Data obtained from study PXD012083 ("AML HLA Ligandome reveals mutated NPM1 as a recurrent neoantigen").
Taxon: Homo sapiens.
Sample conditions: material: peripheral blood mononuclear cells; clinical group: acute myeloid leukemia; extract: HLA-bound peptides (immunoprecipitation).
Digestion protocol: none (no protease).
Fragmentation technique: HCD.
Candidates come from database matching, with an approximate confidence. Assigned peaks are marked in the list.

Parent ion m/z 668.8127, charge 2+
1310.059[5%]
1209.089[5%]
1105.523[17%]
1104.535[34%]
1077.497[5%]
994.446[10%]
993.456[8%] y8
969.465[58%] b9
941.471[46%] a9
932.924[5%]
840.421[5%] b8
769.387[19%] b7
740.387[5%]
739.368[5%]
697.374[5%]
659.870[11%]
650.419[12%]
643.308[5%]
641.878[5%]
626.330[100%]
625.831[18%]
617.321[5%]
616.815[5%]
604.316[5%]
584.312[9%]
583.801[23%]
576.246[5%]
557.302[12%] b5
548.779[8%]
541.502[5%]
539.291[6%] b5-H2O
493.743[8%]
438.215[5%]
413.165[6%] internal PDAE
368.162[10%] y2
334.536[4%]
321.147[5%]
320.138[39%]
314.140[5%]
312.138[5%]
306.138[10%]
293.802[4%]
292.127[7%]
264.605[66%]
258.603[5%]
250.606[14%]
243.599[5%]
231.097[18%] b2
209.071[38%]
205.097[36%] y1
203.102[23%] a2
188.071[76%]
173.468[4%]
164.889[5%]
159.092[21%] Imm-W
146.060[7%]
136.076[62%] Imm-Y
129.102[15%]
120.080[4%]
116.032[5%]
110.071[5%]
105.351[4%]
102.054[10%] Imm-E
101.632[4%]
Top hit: TELGRPDAEYW (0.99)
Precursor error: +1.0 ppm | Intensity explained: 34% | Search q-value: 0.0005 | Precursor neutral mass: 1335.611 Da | Order taken from the database: T1-E2, G4-R5, P6-D7